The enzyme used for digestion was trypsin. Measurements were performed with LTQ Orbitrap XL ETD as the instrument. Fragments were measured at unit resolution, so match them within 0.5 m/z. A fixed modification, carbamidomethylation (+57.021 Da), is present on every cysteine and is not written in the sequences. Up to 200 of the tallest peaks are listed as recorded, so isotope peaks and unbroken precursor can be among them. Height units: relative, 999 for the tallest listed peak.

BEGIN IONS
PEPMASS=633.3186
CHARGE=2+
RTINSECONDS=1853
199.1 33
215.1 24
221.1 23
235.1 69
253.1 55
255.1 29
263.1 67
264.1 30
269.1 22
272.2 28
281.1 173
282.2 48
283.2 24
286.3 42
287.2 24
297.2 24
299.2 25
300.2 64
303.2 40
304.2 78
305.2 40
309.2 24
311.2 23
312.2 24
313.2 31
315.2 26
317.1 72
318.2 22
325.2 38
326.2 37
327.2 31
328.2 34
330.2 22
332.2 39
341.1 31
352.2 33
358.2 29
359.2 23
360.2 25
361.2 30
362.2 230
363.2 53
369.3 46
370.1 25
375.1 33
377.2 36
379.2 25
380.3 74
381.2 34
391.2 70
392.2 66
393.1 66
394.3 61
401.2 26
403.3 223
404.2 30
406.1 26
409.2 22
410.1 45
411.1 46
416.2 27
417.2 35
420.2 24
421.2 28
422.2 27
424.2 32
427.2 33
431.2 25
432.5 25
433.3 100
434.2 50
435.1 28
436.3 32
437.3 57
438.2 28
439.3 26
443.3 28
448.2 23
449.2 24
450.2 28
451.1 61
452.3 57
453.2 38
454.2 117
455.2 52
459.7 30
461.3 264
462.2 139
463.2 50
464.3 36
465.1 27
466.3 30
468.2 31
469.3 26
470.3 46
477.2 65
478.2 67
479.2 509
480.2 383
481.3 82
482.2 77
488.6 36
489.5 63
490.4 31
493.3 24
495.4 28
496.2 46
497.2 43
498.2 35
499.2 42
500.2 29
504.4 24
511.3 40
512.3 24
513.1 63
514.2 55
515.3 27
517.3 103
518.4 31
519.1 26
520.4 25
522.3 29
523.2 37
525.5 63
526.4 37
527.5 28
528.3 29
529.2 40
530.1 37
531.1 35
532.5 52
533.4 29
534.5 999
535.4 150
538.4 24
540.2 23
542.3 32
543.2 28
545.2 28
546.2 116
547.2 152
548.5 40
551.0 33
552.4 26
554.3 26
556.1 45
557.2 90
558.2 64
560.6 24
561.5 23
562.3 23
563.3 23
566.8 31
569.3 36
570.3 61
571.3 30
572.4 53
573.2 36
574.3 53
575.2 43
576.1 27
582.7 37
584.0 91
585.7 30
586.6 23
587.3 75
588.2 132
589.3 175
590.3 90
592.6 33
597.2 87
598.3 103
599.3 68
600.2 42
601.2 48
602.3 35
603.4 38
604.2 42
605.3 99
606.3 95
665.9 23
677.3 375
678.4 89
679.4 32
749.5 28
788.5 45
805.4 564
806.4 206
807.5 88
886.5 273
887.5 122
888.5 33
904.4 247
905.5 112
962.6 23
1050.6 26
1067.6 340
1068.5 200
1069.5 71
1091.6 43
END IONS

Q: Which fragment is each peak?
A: y2+ (304.2), y4+ (517.3), y5+ (677.3), y6+ (805.4), y7+ (904.4), y8+ (1067.6), y8++ (534.5), y9++ (584.0), b3+ (362.2), b4+ (461.3), b5+ (589.3), b8+ (962.6), b9+ (1091.6), y7-H2O+ (886.5), b4-H2O+ (443.3), b5-NH3+ (572.4), a4+ (433.3), y3+ or y6++ (403.3), b3+ 13C (363.2), y4+ 13C (518.4), b5+ 13C (590.3), y5+ 13C (678.4), y6+ 13C (806.4), y7-H2O+ 13C (887.5), y7+ 13C (905.5), y8+ 13C (1068.5)

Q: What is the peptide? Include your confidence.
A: VVYVQCNVER (high, 99%)

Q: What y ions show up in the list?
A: y2, y4, y5, y6, y7, y8 and y9.

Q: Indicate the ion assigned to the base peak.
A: m/z: 534.5 | Ion: y8++ | Description: the last 8 residues (YVQCNVER), charge 2+

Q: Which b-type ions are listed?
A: b3, b4, b5, b8 and b9.